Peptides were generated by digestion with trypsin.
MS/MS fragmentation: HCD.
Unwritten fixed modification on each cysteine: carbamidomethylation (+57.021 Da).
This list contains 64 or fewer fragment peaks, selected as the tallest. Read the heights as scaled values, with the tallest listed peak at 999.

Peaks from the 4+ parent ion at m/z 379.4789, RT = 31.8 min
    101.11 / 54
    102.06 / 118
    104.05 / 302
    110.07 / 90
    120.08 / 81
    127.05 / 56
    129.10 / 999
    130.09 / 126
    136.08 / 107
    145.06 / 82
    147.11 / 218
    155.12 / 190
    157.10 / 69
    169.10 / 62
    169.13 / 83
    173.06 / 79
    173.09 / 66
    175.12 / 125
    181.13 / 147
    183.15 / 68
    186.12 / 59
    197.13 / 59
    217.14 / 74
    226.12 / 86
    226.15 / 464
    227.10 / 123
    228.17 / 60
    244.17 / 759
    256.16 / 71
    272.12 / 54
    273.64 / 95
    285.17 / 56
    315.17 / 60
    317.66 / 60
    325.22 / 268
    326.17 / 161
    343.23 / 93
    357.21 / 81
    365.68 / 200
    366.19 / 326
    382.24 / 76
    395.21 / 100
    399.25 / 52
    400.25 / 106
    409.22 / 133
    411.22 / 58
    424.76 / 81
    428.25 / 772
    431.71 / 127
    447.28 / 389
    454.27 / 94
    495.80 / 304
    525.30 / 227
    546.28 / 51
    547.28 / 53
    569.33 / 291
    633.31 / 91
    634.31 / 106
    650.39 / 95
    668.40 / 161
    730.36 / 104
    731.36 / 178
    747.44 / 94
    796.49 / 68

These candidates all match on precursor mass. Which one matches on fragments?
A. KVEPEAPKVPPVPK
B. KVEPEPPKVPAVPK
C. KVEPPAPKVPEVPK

(C)
Matched fragment ions of the b and y series: 6 for A, 7 for B and 11 for C.

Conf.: 0.90
Close rivals: KVEPAPPKVPEVPK | 0.05
Fragment ions (top candidate):
- y1, 147.11
- y2, 244.17
- y3, 343.23
- y5, 569.33
- y5 2+, 285.17
- y6, 668.40
- y7, 796.49
- y8 2+, 447.28
- b2, 228.17
- b3, 357.21
- b4, 454.27
- y1-H2O, 129.10
- y1-NH3, 130.09
- y2-H2O, 226.15
- y3-H2O, 325.22
- y6-H2O, 650.39
- a1, 101.11
- int(VEP), 326.17
- E immonium, 102.06